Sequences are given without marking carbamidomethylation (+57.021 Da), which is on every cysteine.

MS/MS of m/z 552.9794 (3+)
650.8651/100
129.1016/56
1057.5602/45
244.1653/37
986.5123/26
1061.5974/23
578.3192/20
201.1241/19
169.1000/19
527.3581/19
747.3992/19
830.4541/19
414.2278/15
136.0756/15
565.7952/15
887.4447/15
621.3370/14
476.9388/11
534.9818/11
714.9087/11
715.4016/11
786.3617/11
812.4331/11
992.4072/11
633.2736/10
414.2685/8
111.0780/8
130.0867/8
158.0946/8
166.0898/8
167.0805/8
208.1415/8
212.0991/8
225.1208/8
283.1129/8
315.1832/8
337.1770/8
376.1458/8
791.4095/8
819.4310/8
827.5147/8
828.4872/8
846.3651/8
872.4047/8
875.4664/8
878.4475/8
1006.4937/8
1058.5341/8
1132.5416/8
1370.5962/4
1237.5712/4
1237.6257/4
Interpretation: DIKPAAPHHYLVAPK (almost certain, 99%)
Chemical formula: C78H121N21O19
Matched intensity: 50%
Bond coverage: 7 of 14
Protein: Adenosine 5'-monophosphoramidase HINT3 (HINT3, A0A8D0JUM2)
Organism: Sus scrofa
Residues the ladder does not order: D1-I2, P4-A6, P7-H8, H9-Y10, V12-A13, P14-K15
Annotated peaks:
129.1016 y1-H2O+
130.0867 y1-NH3+
136.0756 Y immonium
201.1241 a2+
244.1653 y2+
414.2685 y4+
527.3581 y5+
565.7952 b10++
578.3192 b6-H2O+
650.8651 y12++
714.9087 y13++
747.3992 b14-NH3++
812.4331 b8-H2O+
830.4541 b8+
1061.5974 y9+

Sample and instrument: Species: Sus scrofa domesticus. Sample details: material: spermatozoa. Peptides were produced with trypsin as the protease. Source instrument: TripleTOF 5600.